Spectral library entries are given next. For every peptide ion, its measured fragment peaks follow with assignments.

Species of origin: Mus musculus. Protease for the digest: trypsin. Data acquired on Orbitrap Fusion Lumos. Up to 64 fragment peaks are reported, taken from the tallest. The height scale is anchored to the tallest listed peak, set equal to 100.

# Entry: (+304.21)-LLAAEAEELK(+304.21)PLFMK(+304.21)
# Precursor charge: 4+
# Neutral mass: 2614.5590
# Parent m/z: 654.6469
No.,mz,Abund,annotation
1,120.08,8,imm(F)
2,136.08,4,
3,173.09,5,AE-CO internal
4,183.15,20,PL-CO internal
5,197.13,4,
6,201.09,26,AE internal
7,211.14,17,PL internal
8,230.17,13,
9,241.08,6,EE-H2O internal
10,259.09,9,EE internal
11,268.17,4,
12,272.12,5,AAE internal
13,305.21,54,cleaved tag
14,312.12,4,EAE-H2O internal
15,330.13,5,EAE internal
16,358.21,7,PLF internal
17,388.29,65,
18,405.31,5,
19,418.30,24,b1
20,451.32,62,y1
21,461.30,25,
22,531.38,35,b2
23,546.39,12,LK(+304.21) internal
24,562.27,6,
25,564.40,14,
26,574.39,6,
27,582.36,39,y2
28,602.42,80,b3
29,622.34,17,
30,661.34,4,
31,667.39,9,
32,673.46,88,b4
33,675.36,4,
34,675.44,16,ELK(+304.21) internal
35,677.49,5,
36,729.43,43,y3
37,735.42,19,
38,774.50,4,a5
39,790.40,6,
40,802.50,100,b5
41,804.48,10,EELK(+304.21) internal
42,808.53,4,
43,833.48,4,
44,842.51,10,y4
45,873.54,42,b6
46,875.51,5,
47,903.49,8,
48,907.54,4,y10(2+)
49,939.56,89,y5
50,946.56,5,
51,968.50,4,
52,1002.58,18,b7
53,1016.57,9,
54,1131.62,18,b8
55,1135.55,9,
56,1216.74,6,
57,1218.59,7,
58,1236.60,9,
59,1244.70,5,b9
60,1371.87,18,y6
61,1484.95,6,y7
62,1649.01,6,a10
63,1677.01,28,b10
64,1802.96,4,
Match confidence: very strong

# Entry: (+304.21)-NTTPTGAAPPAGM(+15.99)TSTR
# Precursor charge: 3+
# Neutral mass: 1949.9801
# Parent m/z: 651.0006
No.,mz,Abund,annotation
1,110.07,7,
2,136.08,5,
3,141.10,8,
4,158.09,7,y1-NH3
5,169.10,7,
6,173.15,5,
7,175.12,21,y1
8,181.10,13,
9,199.11,7,
10,212.10,6,TGA-H2O internal
11,230.11,6,TGA internal
12,230.17,43,
13,232.18,12,
14,238.12,15,PTG-H2O internal
15,256.13,9,PTG internal
16,288.18,7,
17,293.17,6,
18,302.17,8,
19,305.21,21,cleaved tag
20,311.18,5,
21,321.21,7,
22,323.23,5,
23,346.17,5,y3-NH3
24,358.21,5,
25,359.03,9,
26,362.24,15,
27,363.20,5,y3
28,386.70,8,
29,388.29,7,
30,419.26,17,b1
31,420.73,4,
32,429.74,10,
33,433.27,12,
34,435.29,5,
35,451.32,15,
36,463.28,18,
37,472.22,6,
38,502.29,9,b2-H2O
39,520.31,30,b2
40,534.32,18,
41,552.33,12,
42,577.33,9,
43,593.36,12,a3
44,603.34,17,b3-H2O
45,604.31,8,y6-CH4SO
46,619.37,4,
47,621.35,90,b3
48,623.33,8,
49,633.39,8,
50,668.30,4,y6
51,675.34,15,y7-CH4SO
52,692.43,8,
53,739.34,10,y7
54,772.40,46,y8-CH4SO
55,836.39,33,y8
56,851.44,7,
57,852.42,10,
58,869.45,100,y9-CH4SO
59,876.47,14,b6
60,933.45,43,y9
61,940.48,8,y10-CH4SO
62,947.52,8,b7
63,1018.55,6,b8
64,1145.62,27,
Match confidence: very strong

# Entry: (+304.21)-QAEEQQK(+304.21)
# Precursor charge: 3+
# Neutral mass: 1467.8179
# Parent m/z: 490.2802
No.,mz,Abund,annotation
1,110.07,21,
2,120.08,4,
3,136.08,4,
4,143.08,5,
5,156.08,4,
6,171.08,6,
7,175.12,17,
8,195.08,6,
9,201.09,7,AE internal
10,208.07,4,
11,212.10,5,
12,225.10,11,
13,230.17,27,
14,232.18,5,
15,239.11,4,
16,240.10,27,
17,241.08,12,
18,248.19,4,
19,249.10,5,
20,266.13,6,
21,267.11,4,
22,281.68,7,y2-NH3(2+)
23,285.12,4,
24,305.21,45,cleaved tag
25,322.24,11,
26,323.22,11,
27,331.15,24,
28,337.20,8,
29,345.22,7,
30,351.13,8,
31,362.24,7,
32,375.22,5,
33,379.26,5,
34,388.29,25,
35,404.28,7,
36,405.28,15,a1
37,420.00,5,
38,432.27,6,
39,433.27,95,b1
40,451.32,100,y1
41,459.29,6,
42,461.30,9,
43,468.28,8,
44,476.32,11,a2
45,487.28,10,b2-NH3
46,504.31,64,b2
47,522.36,5,
48,533.33,5,
49,548.37,5,
50,561.37,10,y2-H2O
51,562.35,30,y2-NH3
52,579.38,34,y2
53,605.36,16,a3
54,615.35,7,b3-H2O
55,633.35,62,b3
56,647.37,7,
57,673.38,7,
58,686.38,4,
59,690.41,10,y3-NH3
60,734.40,8,a4
61,762.39,18,b4
62,776.41,4,
63,824.43,7,
64,1088.54,11,
Match confidence: very strong

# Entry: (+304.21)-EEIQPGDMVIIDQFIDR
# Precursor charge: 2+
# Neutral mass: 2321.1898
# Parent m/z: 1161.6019
No.,mz,Abund,annotation
1,110.07,5,
2,116.07,4,
3,120.08,8,imm(F)
4,138.05,6,
5,158.09,6,y1-NH3
6,175.12,58,y1
7,212.10,4,
8,229.12,4,ID internal
9,230.17,16,
10,231.12,3,MV internal
11,233.17,3,
12,244.09,9,DQ internal
13,248.14,4,QF-CO internal
14,270.11,27,PGD internal
15,273.12,9,y2-NH3
16,276.13,4,QF internal
17,290.15,5,y2
18,305.21,10,cleaved tag
19,323.23,3,
20,325.15,4,
21,344.20,5,MVI internal
22,346.14,4,DMV internal
23,357.18,6,IDQ internal
24,373.15,10,
25,381.14,13,
26,386.20,3,y3-NH3
27,391.16,6,DQF internal
28,401.15,19,PGDM internal
29,403.23,3,y3
30,406.26,11,a1
31,434.26,42,b1
32,451.32,3,
33,459.22,3,DMVI internal
34,472.22,8,
35,486.24,4,
36,500.22,23,PGDMV internal
37,504.24,6,IDQF internal
38,512.18,7,
39,535.30,21,a2
40,550.30,11,y4
41,563.30,73,b2
42,585.31,5,
43,611.25,4,
44,613.30,11,PGDMVI internal
45,648.39,13,a3
46,660.35,16,y5-H2O
47,661.33,21,y5-NH3
48,676.38,29,b3
49,678.36,100,y5
50,693.41,8,
51,776.36,3,y6-NH3
52,776.45,5,a4
53,793.38,12,y6
54,804.44,40,b4
55,847.43,5,
56,906.47,7,y7
57,1019.55,4,y8
58,1073.54,7,b7
59,1118.62,4,y9
60,1204.59,4,b8
61,1249.66,40,y10
62,1518.76,37,y13
63,1630.79,5,
64,1760.90,4,
Match confidence: very strong